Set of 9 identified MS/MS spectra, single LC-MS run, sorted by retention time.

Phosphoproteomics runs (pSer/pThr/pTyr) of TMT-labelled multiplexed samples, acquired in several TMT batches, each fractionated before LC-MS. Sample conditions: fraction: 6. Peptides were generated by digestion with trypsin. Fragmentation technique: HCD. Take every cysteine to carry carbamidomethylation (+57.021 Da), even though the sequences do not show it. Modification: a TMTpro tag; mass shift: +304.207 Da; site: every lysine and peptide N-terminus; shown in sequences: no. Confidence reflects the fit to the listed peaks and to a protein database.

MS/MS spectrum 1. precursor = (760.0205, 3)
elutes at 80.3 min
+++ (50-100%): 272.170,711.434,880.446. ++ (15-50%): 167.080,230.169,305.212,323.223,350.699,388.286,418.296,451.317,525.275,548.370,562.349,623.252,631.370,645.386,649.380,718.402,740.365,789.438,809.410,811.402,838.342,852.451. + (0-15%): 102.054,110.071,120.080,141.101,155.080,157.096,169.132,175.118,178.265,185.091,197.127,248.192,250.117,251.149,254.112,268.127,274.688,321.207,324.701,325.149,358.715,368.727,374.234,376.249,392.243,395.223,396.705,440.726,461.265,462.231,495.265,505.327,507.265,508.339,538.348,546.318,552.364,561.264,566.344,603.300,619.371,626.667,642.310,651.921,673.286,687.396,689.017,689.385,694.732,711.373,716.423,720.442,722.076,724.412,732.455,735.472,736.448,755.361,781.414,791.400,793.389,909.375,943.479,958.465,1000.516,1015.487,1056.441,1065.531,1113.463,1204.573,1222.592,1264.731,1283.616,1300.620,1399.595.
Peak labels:
mz,ion
175.118,y(1)
272.170,y(2)
623.252,y(5)
838.342,y(7)
909.375,y(8)
1056.441,y(9)
1113.463,y(10)
418.296,b(1)
505.327,b(2)
562.349,b(3)
649.380,b(4)
809.410,b(5)
880.446,b(6)
1222.592,b(10)
525.275,y(5)-H3PO4
740.365,y(7)-H3PO4
811.402,y(8)-H3PO4
958.465,y(9)-H3PO4
1015.487,y(10)-H3PO4
1300.620,y(13)-H3PO4
631.370,b(4)-H2O
791.400,b(5)-H2O
781.414,a(5)
852.451,a(6)
561.264,internal PSTGFA
120.080,immonium F
305.212,cleaved tag
Interpretation: LSGSCAPSTGFASQPSS[Phospho]PR
Match confidence: probable
Modified residues: phosphorylation on S17
Calculated mass: 2277.0422 Da
Cleavages seen: 13 of 18

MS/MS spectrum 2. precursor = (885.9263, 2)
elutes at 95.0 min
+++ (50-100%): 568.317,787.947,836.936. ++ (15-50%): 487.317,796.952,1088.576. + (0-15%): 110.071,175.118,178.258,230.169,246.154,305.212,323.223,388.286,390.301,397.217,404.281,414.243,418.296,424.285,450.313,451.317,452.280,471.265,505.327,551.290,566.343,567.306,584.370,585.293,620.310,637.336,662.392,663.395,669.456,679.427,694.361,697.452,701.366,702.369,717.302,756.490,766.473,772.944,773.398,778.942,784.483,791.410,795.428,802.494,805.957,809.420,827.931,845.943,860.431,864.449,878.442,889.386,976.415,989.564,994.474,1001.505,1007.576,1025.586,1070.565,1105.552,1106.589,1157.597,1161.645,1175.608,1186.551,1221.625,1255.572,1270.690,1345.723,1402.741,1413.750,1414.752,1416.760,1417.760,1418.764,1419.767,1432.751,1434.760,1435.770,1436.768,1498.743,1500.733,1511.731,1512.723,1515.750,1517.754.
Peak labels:
mz,ion
175.118,y(1)
246.154,y(2)
414.243,y(4)
471.265,y(5)
568.317,y(6)
889.386,y(9)
976.415,y(10)
1186.551,y(12)
418.296,b(1)
585.293,b(2)
795.428,b(4)
397.217,y(4)-NH3
551.290,y(6)-NH3
637.336,y(7)-H3PO4
717.302,y(7)-H2O
694.361,y(8)-H3PO4
791.410,y(9)-H3PO4
878.442,y(10)-H3PO4
1088.576,y(12)-H3PO4
1255.572,y(13)-H3PO4
487.317,b(2)-H3PO4
584.370,b(3)-H3PO4
697.452,b(4)-H3PO4
784.483,b(5)-H3PO4
864.449,b(5)-H2O
1105.552,b(8)-H3PO4
1498.743,b(13)-H3PO4
390.301,a(1)
836.936,p-H3PO4^2+
305.212,cleaved tag
Interpretation: LS[Phospho]PLSPGS[Phospho]PGPAAR
Match confidence: secure
Modified residues: phosphorylation on S2 and phosphorylation on S8
Calculated mass: 1769.8439 Da
Cleavages seen: 9 of 13
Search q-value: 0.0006

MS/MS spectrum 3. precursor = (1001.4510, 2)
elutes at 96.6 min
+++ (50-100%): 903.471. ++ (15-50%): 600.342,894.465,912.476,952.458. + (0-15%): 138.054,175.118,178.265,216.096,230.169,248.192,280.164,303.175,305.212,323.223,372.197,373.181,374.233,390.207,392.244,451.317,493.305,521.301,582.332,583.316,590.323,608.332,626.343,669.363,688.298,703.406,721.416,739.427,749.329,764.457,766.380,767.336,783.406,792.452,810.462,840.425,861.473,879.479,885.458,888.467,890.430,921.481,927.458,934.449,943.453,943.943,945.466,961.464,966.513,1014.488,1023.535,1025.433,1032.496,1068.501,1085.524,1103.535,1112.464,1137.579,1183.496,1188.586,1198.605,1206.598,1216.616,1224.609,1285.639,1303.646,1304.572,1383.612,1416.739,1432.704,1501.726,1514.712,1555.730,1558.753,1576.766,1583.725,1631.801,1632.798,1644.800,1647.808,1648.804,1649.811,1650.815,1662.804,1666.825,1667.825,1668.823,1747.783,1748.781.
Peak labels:
mz,ion
175.118,y(1)
303.175,y(2)
390.207,y(3)
600.342,y(5)
767.336,y(6)
1025.433,y(9)
1112.464,y(10)
1183.496,y(11)
1383.612,y(13)
890.430,b(5)
372.197,y(3)-H2O
373.181,y(3)-NH3
582.332,y(5)-H2O
583.316,y(5)-NH3
669.363,y(6)-H3PO4
749.329,y(6)-H2O
783.406,y(7)-H3PO4
840.425,y(8)-H3PO4
927.458,y(9)-H3PO4
1014.488,y(10)-H3PO4
1085.524,y(11)-H3PO4
1198.605,y(12)-H3PO4
1285.639,y(13)-H3PO4
1432.704,y(14)-H3PO4
521.301,b(2)-H3PO4
608.332,b(3)-H3PO4
688.298,b(3)-H2O
721.416,b(4)-H3PO4
792.452,b(5)-H3PO4
879.479,b(6)-H3PO4
966.513,b(7)-H3PO4
1023.535,b(8)-H3PO4
1137.579,b(9)-H3PO4
1304.572,b(10)-H3PO4
1514.712,b(12)-H3PO4
952.458,p-H3PO4^2+
305.212,cleaved tag
Interpretation: S[Phospho]FSLASSGNS[Phospho]PISQR
Match confidence: secure
Modified residues: phosphorylation on S1 and phosphorylation on S10
Calculated mass: 2000.8930 Da
Cleavages seen: 9 of 14
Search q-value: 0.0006

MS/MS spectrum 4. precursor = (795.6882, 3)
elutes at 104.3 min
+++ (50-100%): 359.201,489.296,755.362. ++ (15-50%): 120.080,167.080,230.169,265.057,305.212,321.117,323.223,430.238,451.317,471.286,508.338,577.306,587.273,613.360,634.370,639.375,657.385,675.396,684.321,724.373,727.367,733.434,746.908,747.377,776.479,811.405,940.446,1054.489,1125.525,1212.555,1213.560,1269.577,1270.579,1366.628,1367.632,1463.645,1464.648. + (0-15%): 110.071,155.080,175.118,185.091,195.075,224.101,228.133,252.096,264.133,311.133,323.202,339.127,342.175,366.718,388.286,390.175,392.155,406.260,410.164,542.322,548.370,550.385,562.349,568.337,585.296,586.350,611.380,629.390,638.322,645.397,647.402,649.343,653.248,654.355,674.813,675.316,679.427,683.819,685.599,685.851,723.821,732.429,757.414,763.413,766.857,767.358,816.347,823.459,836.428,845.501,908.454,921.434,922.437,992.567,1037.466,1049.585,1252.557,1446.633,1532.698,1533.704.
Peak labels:
mz,ion
175.118,y(1)
359.201,y(3)
430.238,y(4)
577.306,y(5)
724.373,y(6)
811.405,y(7)
940.446,y(8)
1054.489,y(9)
1125.525,y(10)
1212.555,y(11)
1269.577,y(12)
1366.628,y(13)
683.819,y(13)^2+
406.260,b(1)
587.273,b(2)
684.321,b(3)
755.362,b(4)
342.175,y(3)-NH3
922.437,y(8)-H2O
1037.466,y(9)-NH3
1252.557,y(12)-NH3
674.813,y(13)-H2O^2+
1532.698,y(15)-H3PO4
766.857,y(15)-H3PO4^2+
489.296,b(2)-H3PO4
586.350,b(3)-H3PO4
657.385,b(4)-H3PO4
921.434,b(6)-H3PO4
727.367,a(4)
155.080,internal PG
167.080,internal PS-H2O
185.091,internal PS
265.057,internal PS[Phospho]
120.080,immonium F
305.212,cleaved tag
1213.560,y(11) 13C
1270.579,y(12) 13C
1367.632,y(13) 13C
1533.704,y(15)-H3PO4 13C
Interpretation: TT[Phospho]PAPS[Phospho]PGSANESFFAPSR
Match confidence: secure
Modified residues: phosphorylation on T2 and phosphorylation on S6
Calculated mass: 2384.0412 Da
Cleavages seen: 16 of 18
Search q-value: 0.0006

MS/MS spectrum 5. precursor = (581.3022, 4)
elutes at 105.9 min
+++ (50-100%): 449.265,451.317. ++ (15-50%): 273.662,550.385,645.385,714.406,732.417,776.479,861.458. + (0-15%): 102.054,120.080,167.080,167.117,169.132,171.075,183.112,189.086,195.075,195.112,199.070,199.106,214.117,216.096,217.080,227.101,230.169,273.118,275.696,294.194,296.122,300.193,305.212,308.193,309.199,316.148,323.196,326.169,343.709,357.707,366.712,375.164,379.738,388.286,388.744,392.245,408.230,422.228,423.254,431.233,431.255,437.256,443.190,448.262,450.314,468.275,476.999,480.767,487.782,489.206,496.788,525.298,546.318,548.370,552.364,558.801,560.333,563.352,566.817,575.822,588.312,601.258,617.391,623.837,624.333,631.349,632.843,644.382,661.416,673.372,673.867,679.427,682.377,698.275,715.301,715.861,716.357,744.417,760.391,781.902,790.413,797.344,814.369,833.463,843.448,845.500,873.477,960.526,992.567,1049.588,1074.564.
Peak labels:
mz,ion
451.317,y(1)
550.385,y(2)
275.696,y(2)^2+
679.427,y(3)
776.479,y(4)
388.744,y(4)^2+
392.245,b(1)
449.265,b(2)
546.318,b(3)
645.385,b(4)
732.417,b(5)
861.458,b(6)
960.526,b(7)
1074.564,b(8)
661.416,y(3)-H2O
379.738,y(4)-H2O^2+
845.500,y(5)-H3PO4
423.254,y(5)-H3PO4^2+
992.567,y(6)-H3PO4
496.788,y(6)-H3PO4^2+
1049.588,y(7)-H3PO4
525.298,y(7)-H3PO4^2+
575.822,y(8)-H3PO4^2+
632.843,y(9)-H3PO4^2+
682.377,y(10)-H3PO4^2+
790.413,y(12)-H3PO4^2+
431.255,b(2)-H2O
714.406,b(5)-H2O
843.448,b(6)-H2O
617.391,a(4)
833.463,a(6)
189.086,internal SE-CO
199.070,internal SE-H2O
199.106,internal PE-CO
214.117,internal VN
216.096,internal NT
217.080,internal SE
227.101,internal PE
273.118,internal NTG
316.148,internal VSE
326.169,internal PEV
102.054,immonium E
120.080,immonium F
305.212,cleaved tag
Interpretation: SGPVSEVNTGFS[Phospho]PEVK
Match confidence: secure
Modified residues: phosphorylation on S12
Calculated mass: 2321.1801 Da
Cleavages seen: 12 of 15
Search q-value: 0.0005

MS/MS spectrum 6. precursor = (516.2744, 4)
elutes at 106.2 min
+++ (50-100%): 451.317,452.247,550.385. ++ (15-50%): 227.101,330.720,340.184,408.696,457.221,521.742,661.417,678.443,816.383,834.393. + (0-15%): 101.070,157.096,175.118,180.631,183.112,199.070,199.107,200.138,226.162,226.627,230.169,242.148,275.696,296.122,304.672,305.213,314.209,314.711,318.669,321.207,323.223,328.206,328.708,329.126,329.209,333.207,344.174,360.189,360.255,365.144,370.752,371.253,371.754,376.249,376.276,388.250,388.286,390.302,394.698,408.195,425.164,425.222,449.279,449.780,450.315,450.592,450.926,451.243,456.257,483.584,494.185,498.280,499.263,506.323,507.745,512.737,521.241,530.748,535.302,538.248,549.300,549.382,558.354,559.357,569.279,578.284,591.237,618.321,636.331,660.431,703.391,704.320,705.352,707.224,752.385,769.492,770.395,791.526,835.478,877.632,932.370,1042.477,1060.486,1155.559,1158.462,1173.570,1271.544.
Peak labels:
mz,ion
451.317,y(1)
226.162,y(1)^2+
550.385,y(2)
275.696,y(2)^2+
678.443,y(3)
791.526,y(4)
452.247,b(1)
549.300,b(2)
636.331,b(3)
932.370,b(5)
1158.462,b(7)
1271.544,b(8)
660.431,y(3)-H2O
661.417,y(3)-NH3
618.321,b(3)-H2O
705.352,b(4)-H3PO4
834.393,b(5)-H3PO4
1060.486,b(7)-H3PO4
1173.570,b(8)-H3PO4
340.184,internal PEL
707.224,internal PSS[Phospho]EPE
101.070,immonium Q
305.213,cleaved tag
Interpretation: M[Oxidation]PSS[Phospho]EPELIQVK
Match confidence: probable
Modified residues: oxidation on M1 and phosphorylation on S4
Calculated mass: 2061.0714 Da
Cleavages seen: 9 of 11
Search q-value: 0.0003

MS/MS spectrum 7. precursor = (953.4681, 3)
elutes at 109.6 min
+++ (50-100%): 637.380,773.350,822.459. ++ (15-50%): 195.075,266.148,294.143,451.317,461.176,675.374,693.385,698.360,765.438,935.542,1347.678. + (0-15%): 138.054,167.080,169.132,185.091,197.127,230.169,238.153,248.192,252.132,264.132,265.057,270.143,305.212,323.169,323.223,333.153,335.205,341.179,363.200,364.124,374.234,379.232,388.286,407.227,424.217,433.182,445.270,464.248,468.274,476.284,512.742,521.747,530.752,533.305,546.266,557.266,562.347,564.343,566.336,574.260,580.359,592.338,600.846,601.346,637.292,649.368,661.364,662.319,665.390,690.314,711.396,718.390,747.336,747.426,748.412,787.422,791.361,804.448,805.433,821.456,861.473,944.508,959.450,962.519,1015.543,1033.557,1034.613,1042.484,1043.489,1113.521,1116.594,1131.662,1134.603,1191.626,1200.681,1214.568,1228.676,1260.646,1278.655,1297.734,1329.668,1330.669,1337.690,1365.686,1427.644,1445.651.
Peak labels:
mz,ion
451.317,y(1)
580.359,y(2)
637.380,y(3)
765.438,y(4)
822.459,y(5)
935.542,y(6)
468.274,y(6)^2+
1034.613,y(7)
1131.662,y(8)
566.336,y(8)^2+
698.360,y(10)^2+
690.314,b(3)
791.361,b(4)
959.450,b(6)
562.347,y(2)-H2O
747.426,y(4)-H2O
748.412,y(4)-NH3
804.448,y(5)-H2O
805.433,y(5)-NH3
1200.681,y(9)-H3PO4
600.846,y(9)-H3PO4^2+
1297.734,y(10)-H3PO4
649.368,y(10)-H3PO4^2+
445.270,b(2)-H3PO4
592.338,b(3)-H3PO4
693.385,b(4)-H3PO4
773.350,b(4)-H2O
861.473,b(6)-H3PO4
962.519,b(7)-H3PO4
1042.484,b(7)-H2O
1033.557,b(8)-H3PO4
1113.521,b(8)-H2O
1134.603,b(9)-H3PO4
1214.568,b(9)-H2O
1191.626,b(10)-H3PO4
1278.655,b(11)-H3PO4
1365.686,b(12)-H3PO4
1445.651,b(12)-H2O
662.319,a(3)
167.080,internal SP-H2O
169.132,internal PV-CO
185.091,internal SP
197.127,internal PV
252.132,internal TPA-H2O
265.057,internal PS[Phospho]
270.143,internal TPA
341.179,internal PATA
364.124,internal S[Phospho]PV
461.176,internal PS[Phospho]PV
574.260,internal PS[Phospho]PVL
305.212,cleaved tag
601.346,y(9)-H3PO4^2+ 13C
1043.489,b(7)-H2O 13C
Interpretation: S[Phospho]AFTPATATGSSPS[Phospho]PVLGQGEK
Match confidence: secure
Modified residues: phosphorylation on S1 and phosphorylation on S14
Calculated mass: 2857.3797 Da
Cleavages seen: 12 of 21
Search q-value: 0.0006

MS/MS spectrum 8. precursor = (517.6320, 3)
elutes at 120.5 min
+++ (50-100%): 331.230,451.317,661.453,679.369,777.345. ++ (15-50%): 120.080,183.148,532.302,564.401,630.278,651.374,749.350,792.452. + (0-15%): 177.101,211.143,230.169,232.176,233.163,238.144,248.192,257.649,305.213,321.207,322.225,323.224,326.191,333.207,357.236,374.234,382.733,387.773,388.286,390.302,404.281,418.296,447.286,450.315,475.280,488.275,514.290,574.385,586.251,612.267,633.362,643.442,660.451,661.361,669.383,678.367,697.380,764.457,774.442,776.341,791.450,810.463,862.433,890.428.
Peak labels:
mz,ion
451.317,y(1)
564.401,y(2)
661.453,y(3)
331.230,y(3)^2+
387.773,y(4)^2+
630.278,b(3)
777.345,b(4)
890.428,b(5)
643.442,y(3)-H2O
475.280,b(2)-H3PO4
532.302,b(3)-H3PO4
612.267,b(3)-H2O
679.369,b(4)-H3PO4
792.452,b(5)-H3PO4
749.350,a(4)
862.433,a(5)
183.148,internal IP-CO
211.143,internal IP
120.080,immonium F
305.213,cleaved tag
Interpretation: S[Phospho]TGFIPIK
Match confidence: probable
Competing matches: ST[Phospho]GFIPIK (outside chance)
The doubt is over which residue is modified.
Modified residues: phosphorylation on S1
Calculated mass: 1549.8766 Da
Cleavages seen: 5 of 7
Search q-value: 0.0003

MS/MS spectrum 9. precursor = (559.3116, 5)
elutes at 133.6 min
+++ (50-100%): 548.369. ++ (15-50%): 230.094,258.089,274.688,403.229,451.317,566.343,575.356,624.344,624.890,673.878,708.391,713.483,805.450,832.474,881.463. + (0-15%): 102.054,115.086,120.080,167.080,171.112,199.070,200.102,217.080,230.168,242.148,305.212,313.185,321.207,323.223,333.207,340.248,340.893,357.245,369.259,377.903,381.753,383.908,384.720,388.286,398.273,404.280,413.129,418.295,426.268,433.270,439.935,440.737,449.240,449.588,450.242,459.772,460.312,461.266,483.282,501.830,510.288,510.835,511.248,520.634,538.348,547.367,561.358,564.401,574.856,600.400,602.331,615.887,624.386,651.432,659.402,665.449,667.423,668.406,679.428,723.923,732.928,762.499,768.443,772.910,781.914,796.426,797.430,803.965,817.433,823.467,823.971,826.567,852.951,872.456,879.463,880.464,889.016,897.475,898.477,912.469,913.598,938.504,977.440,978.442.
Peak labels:
mz,ion
451.317,y(1)
548.369,y(2)
274.688,y(2)^2+
805.450,y(4)
403.229,y(4)^2+
459.772,y(5)^2+
369.259,b(1)^2+
624.344,b(5)^2+
673.878,b(6)^2+
781.914,b(8)^2+
817.433,b(9)^2+
852.951,b(10)^2+
881.463,b(11)^2+
879.463,y(14)-H2O^2+
460.312,b(3)-H3PO4^2+
510.835,b(4)-H3PO4^2+
575.356,b(5)-H3PO4^2+
624.890,b(6)-H3PO4^2+
668.406,b(7)-H3PO4^2+
732.928,b(8)-H3PO4^2+
772.910,b(8)-H2O^2+
768.443,b(9)-H3PO4^2+
803.965,b(10)-H3PO4^2+
832.474,b(11)-H3PO4^2+
872.456,b(11)-H2O^2+
889.016,b(12)-H3PO4^2+
171.112,internal GL
199.070,internal SE-H2O
200.102,internal AAG
217.080,internal SE
230.094,internal PC-CO
242.148,internal AGL
258.089,internal PC
313.185,internal AAGL
102.054,immonium E
305.212,cleaved tag
Interpretation: KIS[Phospho]TEVSEAAGLLPCPK
Match confidence: probable
Modified residues: phosphorylation on S3
Calculated mass: 2791.5377 Da
Cleavages seen: 11 of 16
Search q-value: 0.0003